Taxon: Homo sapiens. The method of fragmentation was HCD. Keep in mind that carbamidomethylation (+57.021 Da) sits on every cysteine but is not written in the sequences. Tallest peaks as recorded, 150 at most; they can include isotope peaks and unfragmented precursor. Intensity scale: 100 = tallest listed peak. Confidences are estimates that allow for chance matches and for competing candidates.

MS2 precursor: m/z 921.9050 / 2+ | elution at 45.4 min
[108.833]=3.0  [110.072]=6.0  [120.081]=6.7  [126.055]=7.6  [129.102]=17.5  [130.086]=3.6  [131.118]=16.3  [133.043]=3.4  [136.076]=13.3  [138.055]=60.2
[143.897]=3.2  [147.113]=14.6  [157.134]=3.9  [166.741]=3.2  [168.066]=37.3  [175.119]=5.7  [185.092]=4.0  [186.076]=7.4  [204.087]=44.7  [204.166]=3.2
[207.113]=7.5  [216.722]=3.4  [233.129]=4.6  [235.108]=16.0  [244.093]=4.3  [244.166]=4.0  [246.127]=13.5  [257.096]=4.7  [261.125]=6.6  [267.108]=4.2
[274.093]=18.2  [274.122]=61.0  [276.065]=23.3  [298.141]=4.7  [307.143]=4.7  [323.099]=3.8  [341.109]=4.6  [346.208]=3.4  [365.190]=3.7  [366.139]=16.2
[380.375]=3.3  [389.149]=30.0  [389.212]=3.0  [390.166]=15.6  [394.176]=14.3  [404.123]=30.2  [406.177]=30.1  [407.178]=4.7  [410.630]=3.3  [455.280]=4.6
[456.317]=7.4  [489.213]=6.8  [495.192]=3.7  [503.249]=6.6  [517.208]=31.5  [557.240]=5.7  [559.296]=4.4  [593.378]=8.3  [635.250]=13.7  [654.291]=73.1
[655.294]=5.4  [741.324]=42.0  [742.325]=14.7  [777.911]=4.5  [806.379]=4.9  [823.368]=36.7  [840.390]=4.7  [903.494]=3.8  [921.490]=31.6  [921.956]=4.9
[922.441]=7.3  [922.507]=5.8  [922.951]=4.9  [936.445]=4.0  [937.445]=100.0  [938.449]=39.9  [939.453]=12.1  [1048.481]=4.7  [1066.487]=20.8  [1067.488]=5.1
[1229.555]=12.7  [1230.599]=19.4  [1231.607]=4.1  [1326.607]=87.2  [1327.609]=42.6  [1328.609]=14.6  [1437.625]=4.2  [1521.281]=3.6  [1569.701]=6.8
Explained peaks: 147.113 y1 | 307.143 y2 | 394.176 y3 | 557.240 y4 | 654.291 y5 | 741.324 y6 | 840.390 y7 | 937.445 y8 | 1066.487 y9 | 1229.555 y10 | 1326.607 y11 | 1569.701 y13 | 274.122 b2 | 389.149 b3 | 517.208 b4 | 129.102 y1-H2O | 130.086 y1-NH3 | 823.368 y7-NH3 | 1048.481 y9-H2O | 1437.625 y12-NH3 | 246.127 a2 | 489.213 a4 | 185.092 SP internal | 233.129 PY-CO internal | 244.093 DQ internal | 261.125 PY internal | 276.065 CD internal | 390.166 PYE internal | 404.123 CDQ internal | 133.043 C(cam) immonium | 136.076 Y immonium | 655.294 y5 isotope | 742.325 y6 isotope | 938.449 y8 isotope | 939.453 y8 2nd isotope | 1067.488 y9 isotope | 1327.609 y11 isotope | 1328.609 y11 2nd isotope
Matches:
- ICDQPYEPVSPYSCK	0.99
Modified residues: only the fixed ones
Molecular formula: C80H119N19O27S2
Calculated monoisotopic mass: 1841.7964 Da
Precursor mass error: -0.5 ppm
Backbone bonds with an ion: 13 of 14
Protein match: Bifunctional glutamate/proline--tRNA ligase (EPRS1, P07814)
Location: 679-693
Measured neutral mass: 1841.795 Da
Stretches of unproven order: I1-C2